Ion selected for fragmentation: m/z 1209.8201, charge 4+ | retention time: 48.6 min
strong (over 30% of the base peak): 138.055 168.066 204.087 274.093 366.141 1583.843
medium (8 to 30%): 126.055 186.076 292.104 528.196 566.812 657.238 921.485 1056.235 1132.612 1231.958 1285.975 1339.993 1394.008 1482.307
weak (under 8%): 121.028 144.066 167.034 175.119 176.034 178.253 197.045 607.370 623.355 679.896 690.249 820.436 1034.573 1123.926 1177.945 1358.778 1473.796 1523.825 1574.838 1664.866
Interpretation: LSLHRPALEDLLLGSEAN[Glycan:HexNAc3Hex6NeuAc1]LTC[Carbamidomethyl]TLTGLR
Estimated confidence: 90%
Mass error: +2.0 ppm
Matched intensity: 86%
Bonds covered: 8 of 26
Precursor neutral mass: 4835.251 Da
Order not fixed by the main ion series: L1-R5, P6-D10, L13-N18, C21-L26
Annotated peaks: y1 +R = 175.119, y7 = 820.436, y8 +T = 921.485, y9 +L = 1034.573, b5 = 607.370, b10 = 1132.612, b10 2+ = 566.812, b11 2+ +L = 623.355, b12 +L = 1358.778, b12 2+ = 679.896, HexNAc fragment oxonium = 138.055, HexNAc fragment oxonium = 144.066, HexNAc-2H2O oxonium = 168.066, HexNAc-H2O oxonium = 186.076, HexNAc oxonium = 204.087, NeuAc-H2O oxonium = 274.093, NeuAc oxonium = 292.104, HexHexNAc oxonium = 366.141, Hex2HexNAc oxonium = 528.196, HexHexNAcNeuAc oxonium = 657.238, Y1 3+ = 1056.235, Y2 3+ = 1123.926, Y3 3+ = 1177.945, Y4 3+ = 1231.958, Y5 3+ = 1285.975, Y0 2+ = 1482.307, Y1 2+ = 1583.843

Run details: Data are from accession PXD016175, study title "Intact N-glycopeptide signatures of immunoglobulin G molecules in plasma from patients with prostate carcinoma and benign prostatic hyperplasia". The material is from Homo sapiens. The proteins underwent trypsin digestion. MS2 spectra: HCD, acquired on Orbitrap Fusion Lumos.